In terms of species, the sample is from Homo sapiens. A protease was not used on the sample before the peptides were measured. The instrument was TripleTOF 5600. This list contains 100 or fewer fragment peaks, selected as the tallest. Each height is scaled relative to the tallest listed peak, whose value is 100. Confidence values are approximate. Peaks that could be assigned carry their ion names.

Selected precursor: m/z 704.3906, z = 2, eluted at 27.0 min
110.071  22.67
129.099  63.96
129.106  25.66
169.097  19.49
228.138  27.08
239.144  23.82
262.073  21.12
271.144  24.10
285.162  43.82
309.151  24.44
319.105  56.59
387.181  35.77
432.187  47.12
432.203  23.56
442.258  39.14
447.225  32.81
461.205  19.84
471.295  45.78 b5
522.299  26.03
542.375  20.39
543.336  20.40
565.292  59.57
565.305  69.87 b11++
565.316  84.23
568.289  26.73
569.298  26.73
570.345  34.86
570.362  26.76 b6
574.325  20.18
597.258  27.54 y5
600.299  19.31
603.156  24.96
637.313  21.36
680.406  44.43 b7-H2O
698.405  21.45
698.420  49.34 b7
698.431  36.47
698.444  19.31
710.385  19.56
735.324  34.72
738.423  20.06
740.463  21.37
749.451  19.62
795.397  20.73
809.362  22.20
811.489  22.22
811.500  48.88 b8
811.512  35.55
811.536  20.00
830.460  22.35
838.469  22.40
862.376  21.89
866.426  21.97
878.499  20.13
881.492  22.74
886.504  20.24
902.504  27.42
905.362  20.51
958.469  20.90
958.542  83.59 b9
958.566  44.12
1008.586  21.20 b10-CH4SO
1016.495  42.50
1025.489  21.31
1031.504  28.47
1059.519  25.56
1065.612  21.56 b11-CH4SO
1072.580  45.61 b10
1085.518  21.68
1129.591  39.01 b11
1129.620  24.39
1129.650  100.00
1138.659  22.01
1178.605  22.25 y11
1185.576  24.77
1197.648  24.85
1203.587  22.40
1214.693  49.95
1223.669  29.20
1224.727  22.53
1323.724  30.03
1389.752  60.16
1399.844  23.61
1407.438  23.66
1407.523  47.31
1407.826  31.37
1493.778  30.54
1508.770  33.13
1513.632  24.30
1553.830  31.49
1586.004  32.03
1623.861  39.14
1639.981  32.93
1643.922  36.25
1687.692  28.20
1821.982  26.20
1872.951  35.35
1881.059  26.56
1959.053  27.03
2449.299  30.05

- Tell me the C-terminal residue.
  The residue is phenylalanine (F).

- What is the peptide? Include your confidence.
  - KTLGAVQIM(+15.99)NGLF (near certain)

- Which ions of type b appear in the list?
  b5, b6, b7, b8, b9, b10 and b11.

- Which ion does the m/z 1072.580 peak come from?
  The peak at m/z 1072.580 is assigned to b10, which represents the first 10 residues (KTLGAVQIMN), charge 1+.

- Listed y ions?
  y5 and y11.